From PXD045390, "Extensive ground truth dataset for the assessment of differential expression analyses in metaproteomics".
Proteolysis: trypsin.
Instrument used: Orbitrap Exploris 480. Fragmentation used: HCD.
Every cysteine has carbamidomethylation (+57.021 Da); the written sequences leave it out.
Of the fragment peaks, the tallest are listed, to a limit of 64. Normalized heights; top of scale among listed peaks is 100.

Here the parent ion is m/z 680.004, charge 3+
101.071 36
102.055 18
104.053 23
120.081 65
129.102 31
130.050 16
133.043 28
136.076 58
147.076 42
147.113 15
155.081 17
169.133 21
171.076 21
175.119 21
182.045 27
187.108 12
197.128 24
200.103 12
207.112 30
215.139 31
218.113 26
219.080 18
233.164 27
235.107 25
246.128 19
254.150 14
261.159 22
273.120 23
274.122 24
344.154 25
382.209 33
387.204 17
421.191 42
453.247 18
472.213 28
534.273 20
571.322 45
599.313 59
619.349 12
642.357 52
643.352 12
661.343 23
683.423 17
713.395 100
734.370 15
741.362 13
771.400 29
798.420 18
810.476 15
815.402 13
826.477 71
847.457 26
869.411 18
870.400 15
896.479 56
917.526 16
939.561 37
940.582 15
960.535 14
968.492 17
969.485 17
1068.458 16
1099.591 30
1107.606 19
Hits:
1) SGQAQPGPLNFDQVPGVQAQ [good]
PTMs: none; Elemental formula: C88H136N26O30; Calculated monoisotopic mass: 2036.9916 Da; Intensity explained: 19%; Backbone bonds with an ion: 6 of 19; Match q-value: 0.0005; Residues the ladder does not order: S1-Q3, P6-V14, P15-Q18
Fragment ions:
101.071 36 immonium Q
102.055 18 unknown
104.053 23 unknown
120.081 65 immonium F
129.102 31 unknown
130.050 16 y1-NH3
133.043 28 unknown
136.076 58 unknown
147.076 42 y1
147.113 15 unknown
155.081 17 unknown
169.133 21 unknown
171.076 21 unknown
175.119 21 unknown
182.045 27 unknown
187.108 12 unknown
197.128 24 unknown
200.103 12 y2-H2O
207.112 30 unknown
215.139 31 unknown
218.113 26 y2
219.080 18 unknown
233.164 27 unknown
235.107 25 unknown
246.128 19 unknown
254.150 14 unknown
261.159 22 unknown
273.120 23 b3
274.122 24 unknown
344.154 25 b4
382.209 33 unknown
387.204 17 unknown
421.191 42 unknown
453.247 18 unknown
472.213 28 b5
534.273 20 unknown
571.322 45 unknown
599.313 59 y6
619.349 12 unknown
642.357 52 unknown
643.352 12 unknown
661.343 23 unknown
683.423 17 unknown
713.395 100 unknown
734.370 15 unknown
741.362 13 unknown
771.400 29 unknown
798.420 18 unknown
810.476 15 unknown
815.402 13 unknown
826.477 71 unknown
847.457 26 unknown
869.411 18 unknown
870.400 15 unknown
896.479 56 unknown
917.526 16 unknown
939.561 37 unknown
940.582 15 unknown
960.535 14 unknown
968.492 17 unknown
969.485 17 unknown
1068.458 16 unknown
1099.591 30 unknown
1107.606 19 unknown
Apparently also in the isolation window: FLCLLAAPEGIR/2 at m/z 680.38, with 175.119 -> y1; 261.159 -> b2; 421.191 -> b3; 534.273 -> b4; 571.322 -> y5; 642.357 -> y6; 713.395 -> y7; 826.477 -> y8; 939.561 -> y9; 1099.591 -> y10